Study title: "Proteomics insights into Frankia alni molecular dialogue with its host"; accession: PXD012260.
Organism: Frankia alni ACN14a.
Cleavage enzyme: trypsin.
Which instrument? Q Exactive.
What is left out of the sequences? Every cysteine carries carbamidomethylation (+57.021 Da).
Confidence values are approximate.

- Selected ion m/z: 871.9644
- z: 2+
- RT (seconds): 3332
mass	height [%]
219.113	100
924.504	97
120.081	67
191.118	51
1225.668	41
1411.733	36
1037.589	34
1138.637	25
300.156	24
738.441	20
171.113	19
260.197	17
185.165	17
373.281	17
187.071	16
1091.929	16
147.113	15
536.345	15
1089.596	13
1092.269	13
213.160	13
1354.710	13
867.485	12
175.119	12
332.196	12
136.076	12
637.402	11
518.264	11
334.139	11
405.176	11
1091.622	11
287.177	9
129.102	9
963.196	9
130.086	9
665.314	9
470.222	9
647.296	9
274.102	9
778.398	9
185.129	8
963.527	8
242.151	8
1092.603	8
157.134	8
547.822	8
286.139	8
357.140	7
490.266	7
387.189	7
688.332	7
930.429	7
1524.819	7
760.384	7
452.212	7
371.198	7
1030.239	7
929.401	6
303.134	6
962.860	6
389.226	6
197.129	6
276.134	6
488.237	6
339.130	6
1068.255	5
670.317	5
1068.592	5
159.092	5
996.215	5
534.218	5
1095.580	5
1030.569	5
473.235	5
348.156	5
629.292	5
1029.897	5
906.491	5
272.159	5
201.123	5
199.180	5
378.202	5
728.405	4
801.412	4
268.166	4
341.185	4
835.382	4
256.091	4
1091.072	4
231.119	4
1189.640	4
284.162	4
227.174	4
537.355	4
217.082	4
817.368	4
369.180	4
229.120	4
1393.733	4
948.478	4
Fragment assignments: 147.113 [y1], 260.197 [y2], 373.281 [y3], 536.345 [y4], 738.441 [y6], 867.485 [y7], 924.504 [y8], 1037.589 [y9], 1138.637 [y10], 1225.668 [y11], 1354.710 [y12], 1411.733 [y13], 1524.819 [y14], 219.113 [b2], 332.196 [b3], 518.264 [b5], 129.102 [y1-H2O], 130.086 [y1-NH3], 906.491 [y8-H2O], 1393.733 [y13-H2O], 688.332 [b7-H2O], 801.412 [b8-H2O], 191.118 [a2], 490.266 [a5], 157.134 [int AL-CO], 171.113 [int LG], 185.129 [int AL], 187.071 [int GE], 199.180 [int LL-CO], 217.082 [int ES], 227.174 [int LL], 242.151 [int ALG], 256.091 [int GES-H2O], 272.159 [int TIG], 274.102 [int GES], 300.156 [int LGE], 378.202 [int TYL], 387.189 [int LGES], 120.081 [imm(F)], 136.076 [imm(Y)]
Likeliest peptide: FALGESTIGETTYLLK
Confidence in the match: 99%
Other possibilities: none close
Modified residues: none | Monoisotopic mass: 1741.9138 Da | Error: +0.2 ppm | Explained intensity: 65% | Cleavages seen: 13 of 15 | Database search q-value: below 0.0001 | From protein: Halogenase (FRAAL0926, Q0RS73) | Precursor neutral mass: 1741.914 Da | Residues the ladder does not order: F1-A2